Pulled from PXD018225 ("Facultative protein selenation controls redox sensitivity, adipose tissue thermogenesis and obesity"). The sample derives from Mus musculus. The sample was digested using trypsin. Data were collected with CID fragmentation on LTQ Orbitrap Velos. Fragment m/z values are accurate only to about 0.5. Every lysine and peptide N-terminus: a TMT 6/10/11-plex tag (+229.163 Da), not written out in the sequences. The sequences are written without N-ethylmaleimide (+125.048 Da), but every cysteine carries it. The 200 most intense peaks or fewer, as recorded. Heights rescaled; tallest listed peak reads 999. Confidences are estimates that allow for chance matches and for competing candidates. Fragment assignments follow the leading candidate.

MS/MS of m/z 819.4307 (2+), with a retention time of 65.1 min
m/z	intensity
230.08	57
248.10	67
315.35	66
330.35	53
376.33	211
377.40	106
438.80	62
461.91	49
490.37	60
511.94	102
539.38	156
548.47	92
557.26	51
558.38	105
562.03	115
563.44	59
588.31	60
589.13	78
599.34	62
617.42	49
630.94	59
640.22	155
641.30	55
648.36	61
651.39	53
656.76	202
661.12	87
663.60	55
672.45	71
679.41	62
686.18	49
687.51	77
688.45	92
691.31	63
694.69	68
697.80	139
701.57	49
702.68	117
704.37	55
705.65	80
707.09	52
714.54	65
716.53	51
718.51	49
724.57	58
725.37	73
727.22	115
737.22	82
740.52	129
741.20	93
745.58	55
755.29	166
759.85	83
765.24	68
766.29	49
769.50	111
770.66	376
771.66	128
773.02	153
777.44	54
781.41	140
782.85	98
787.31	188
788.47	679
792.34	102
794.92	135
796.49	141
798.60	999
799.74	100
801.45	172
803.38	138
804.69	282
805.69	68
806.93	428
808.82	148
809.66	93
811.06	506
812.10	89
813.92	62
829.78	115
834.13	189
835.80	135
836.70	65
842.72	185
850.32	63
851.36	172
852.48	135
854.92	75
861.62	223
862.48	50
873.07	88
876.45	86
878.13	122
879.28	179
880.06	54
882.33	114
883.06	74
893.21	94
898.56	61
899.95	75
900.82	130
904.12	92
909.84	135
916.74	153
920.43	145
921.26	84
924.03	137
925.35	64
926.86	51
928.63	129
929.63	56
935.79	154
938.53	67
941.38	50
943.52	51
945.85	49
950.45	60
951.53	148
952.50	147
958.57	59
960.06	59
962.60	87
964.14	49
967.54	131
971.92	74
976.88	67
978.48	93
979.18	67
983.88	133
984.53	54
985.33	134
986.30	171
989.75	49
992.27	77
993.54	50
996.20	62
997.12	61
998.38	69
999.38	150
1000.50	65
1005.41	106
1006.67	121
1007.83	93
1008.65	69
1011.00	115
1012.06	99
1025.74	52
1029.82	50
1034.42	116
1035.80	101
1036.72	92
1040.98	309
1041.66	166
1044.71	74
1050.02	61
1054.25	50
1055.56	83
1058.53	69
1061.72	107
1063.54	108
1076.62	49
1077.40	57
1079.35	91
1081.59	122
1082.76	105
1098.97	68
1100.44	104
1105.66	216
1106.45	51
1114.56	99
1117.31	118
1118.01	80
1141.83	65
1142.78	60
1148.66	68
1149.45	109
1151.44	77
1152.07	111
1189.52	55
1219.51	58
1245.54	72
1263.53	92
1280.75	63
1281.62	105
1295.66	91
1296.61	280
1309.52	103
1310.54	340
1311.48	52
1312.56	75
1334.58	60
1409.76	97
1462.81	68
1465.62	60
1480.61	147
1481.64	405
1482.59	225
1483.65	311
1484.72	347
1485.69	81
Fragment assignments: 376.33 (y1 +K) | 539.38 (y2 +Y) | 640.22 (y3 +T) | 787.31 (y4 +F) | 950.45 (y5 +Y) | 1081.59 (y6 +M) | 1309.52 (y7 +C) | 557.26 (b2 +VC) | 688.45 (b3 +M) | 851.36 (b4 +Y) | 998.38 (b5 +F) | 641.30 (y3 iso1) | 1082.76 (y6 iso1)
Sequence: VCMYFTYK - very likely
Modified residues: only the fixed ones
Molecular formula: C72[13C]8H118N12[15N]2O18S2
Calculated mass: 1636.8399 Da
Error: +4.2 ppm
Bond coverage: 7 of 7
Protein match: Elongin-C (Eloc, P83940)
Location: 73-80
Organism: Mus musculus
Measured neutral mass: 1636.847 Da
Order not shown by the fragments: none